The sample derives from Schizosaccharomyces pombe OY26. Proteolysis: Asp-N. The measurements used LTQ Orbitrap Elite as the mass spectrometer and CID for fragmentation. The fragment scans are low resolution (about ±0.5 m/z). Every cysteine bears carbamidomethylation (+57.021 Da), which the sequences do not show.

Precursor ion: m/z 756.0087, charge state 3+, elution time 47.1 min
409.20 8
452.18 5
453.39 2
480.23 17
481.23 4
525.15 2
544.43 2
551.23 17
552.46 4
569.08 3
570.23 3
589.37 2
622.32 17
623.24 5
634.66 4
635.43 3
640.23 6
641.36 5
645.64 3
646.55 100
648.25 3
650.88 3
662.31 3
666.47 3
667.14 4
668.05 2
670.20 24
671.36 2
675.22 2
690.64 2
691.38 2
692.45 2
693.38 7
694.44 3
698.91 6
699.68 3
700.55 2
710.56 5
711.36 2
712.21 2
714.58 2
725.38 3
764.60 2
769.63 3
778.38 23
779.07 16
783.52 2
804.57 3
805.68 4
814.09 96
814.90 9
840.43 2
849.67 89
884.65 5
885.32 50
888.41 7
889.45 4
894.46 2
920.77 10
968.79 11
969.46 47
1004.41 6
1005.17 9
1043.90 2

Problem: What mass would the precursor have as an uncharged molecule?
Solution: 2265.004 Da, obtained as 3 × (m/z − 1.00728).

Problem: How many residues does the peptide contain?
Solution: Length: 22 residues.

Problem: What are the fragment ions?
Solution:
409.20,b4-H2O
480.23,b5-H2O
481.23,b5-H2O isotope
551.23,b6-H2O
622.32,b7-H2O
623.24,b7-H2O isotope
640.23,b7
646.55,y19³⁺
662.31,y6
670.20,y20³⁺
693.38,b8-H2O
694.44,b8-H2O isotope
778.38,y14²⁺
814.09,y15²⁺
849.67,y16²⁺
885.32,y17²⁺
888.41,y8
889.45,y8 isotope
920.77,y18²⁺
968.79,y19²⁺

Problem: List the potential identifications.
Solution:
1. EEAPAAAAASENEHPEPKESTT [99%]

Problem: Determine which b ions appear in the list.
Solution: b7.

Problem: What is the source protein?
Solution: Checkpoint signal transducer rad25 (rad25, P42657), residues 244 to 265.

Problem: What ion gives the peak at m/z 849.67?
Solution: The peak at m/z 849.67 is y16²⁺: the last 16 residues (AAASENEHPEPKESTT), charge 2+.